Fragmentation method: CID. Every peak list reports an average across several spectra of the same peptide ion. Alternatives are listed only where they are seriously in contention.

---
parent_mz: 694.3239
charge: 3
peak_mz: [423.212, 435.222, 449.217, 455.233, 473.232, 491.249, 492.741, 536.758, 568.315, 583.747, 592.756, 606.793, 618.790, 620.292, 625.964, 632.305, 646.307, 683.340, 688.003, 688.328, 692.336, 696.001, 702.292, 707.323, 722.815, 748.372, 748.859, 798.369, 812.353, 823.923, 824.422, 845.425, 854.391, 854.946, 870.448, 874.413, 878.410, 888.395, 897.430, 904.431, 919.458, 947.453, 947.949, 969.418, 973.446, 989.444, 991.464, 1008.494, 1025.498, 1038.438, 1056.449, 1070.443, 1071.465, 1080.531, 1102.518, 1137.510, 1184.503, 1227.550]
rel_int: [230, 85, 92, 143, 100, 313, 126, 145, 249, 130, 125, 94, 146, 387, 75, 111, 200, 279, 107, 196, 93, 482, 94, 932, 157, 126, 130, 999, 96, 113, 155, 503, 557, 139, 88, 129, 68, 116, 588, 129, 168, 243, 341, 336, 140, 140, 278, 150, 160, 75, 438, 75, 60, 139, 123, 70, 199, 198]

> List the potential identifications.
HFLGIDDVQSDFSETTGGR [0.99]

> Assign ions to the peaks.
449.217 = b8^2, 455.233 = b4, 491.249 = y5, 568.315 = b5, 583.747 = y11-H2O^2, 592.756 = y11^2, 620.292 = y6, 683.340 = b6, 707.323 = y7, 722.815 = b13-NH3^2, 798.369 = b7, 854.391 = y8, 888.395 = b16-NH3^2, 897.430 = b8, 969.418 = y9, 1025.498 = b9, 1038.438 = y10-H2O, 1056.449 = y10, 1184.503 = y11, 1227.550 = b11